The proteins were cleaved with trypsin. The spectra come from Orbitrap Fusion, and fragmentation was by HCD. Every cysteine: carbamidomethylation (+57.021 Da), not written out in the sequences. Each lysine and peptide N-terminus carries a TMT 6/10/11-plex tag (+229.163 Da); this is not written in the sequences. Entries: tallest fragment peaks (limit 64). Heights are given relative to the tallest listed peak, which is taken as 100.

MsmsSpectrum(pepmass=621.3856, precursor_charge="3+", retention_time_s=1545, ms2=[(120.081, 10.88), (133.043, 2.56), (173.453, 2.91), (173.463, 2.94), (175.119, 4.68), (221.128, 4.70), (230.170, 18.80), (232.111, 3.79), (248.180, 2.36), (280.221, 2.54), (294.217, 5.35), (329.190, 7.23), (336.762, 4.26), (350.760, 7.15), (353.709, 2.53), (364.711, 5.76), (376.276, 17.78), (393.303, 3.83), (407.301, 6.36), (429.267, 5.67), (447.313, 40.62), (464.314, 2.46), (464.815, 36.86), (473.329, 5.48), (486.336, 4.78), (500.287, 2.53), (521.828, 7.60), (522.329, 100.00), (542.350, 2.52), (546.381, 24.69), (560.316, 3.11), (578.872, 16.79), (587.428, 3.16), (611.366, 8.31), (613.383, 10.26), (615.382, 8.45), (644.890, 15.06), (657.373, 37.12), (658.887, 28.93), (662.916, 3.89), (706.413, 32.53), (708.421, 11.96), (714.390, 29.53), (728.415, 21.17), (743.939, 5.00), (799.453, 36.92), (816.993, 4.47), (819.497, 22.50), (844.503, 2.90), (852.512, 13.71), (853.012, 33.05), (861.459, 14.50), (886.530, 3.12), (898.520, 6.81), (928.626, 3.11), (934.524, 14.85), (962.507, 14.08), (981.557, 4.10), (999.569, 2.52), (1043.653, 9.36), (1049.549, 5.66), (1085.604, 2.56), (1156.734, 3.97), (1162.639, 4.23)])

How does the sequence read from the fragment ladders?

The neutral mass is 1861.135 Da for the 3+ precursor at m/z 621.3856.

Series: y; read from: C-terminus; start: water plus a proton (19.018):
y1 376.276: +357.258 = K(+229.16)
y2 447.313: +71.037 = A
y3 546.381: +99.068 = V
y4 706.413: +160.032 = C(+57.02)
y5 819.497: +113.084 = L/I
y6 934.524: +115.027 = D
y7 1049.549: +115.025 = D
y8 1162.639: +113.090 = L/I
The gap from the last y ion to the whole peptide (MH+) is 699.50, which corresponds to possibly K(+229.16) + L/I, after taking off the terminal +229.16 (order not shown)

b ions, from the N-terminus, starting at a proton (1.007):
b1 587.428: +586.421 = K(+229.16) with the terminal +229.16
b? 928.626: +341.198 = residues not identified by this step
b? 1043.653: +115.027 = D
b? 1156.734: +113.081 = L/I

Joining the ladders at b 587.428 and y 1162.639: 113.08 = L/I

Result: KILDDICVAK, 1861.132 Da (calculated). The steps do not tell L from I, so the letters chosen there are not shown by the ladders.

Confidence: 0.99
Peak identities: 133.043 = imm(C(cam)), 230.170 = intact tag, 294.217 = b1^2, 350.760 = b2^2, 353.709 = y4^2, 376.276 = y1, 407.301 = b3^2, 447.313 = y2, 464.815 = b4^2, 522.329 = b5^2, 546.381 = y3, 578.872 = b6^2, 587.428 = b1, 615.382 = prec-H2O^3, 658.887 = b7^2, 706.413 = y4, 708.421 = b8^2, 743.939 = b9^2, 819.497 = y5, 928.626 = b4, 934.524 = y6, 1043.653 = b5, 1049.549 = y7, 1156.734 = b6, 1162.639 = y8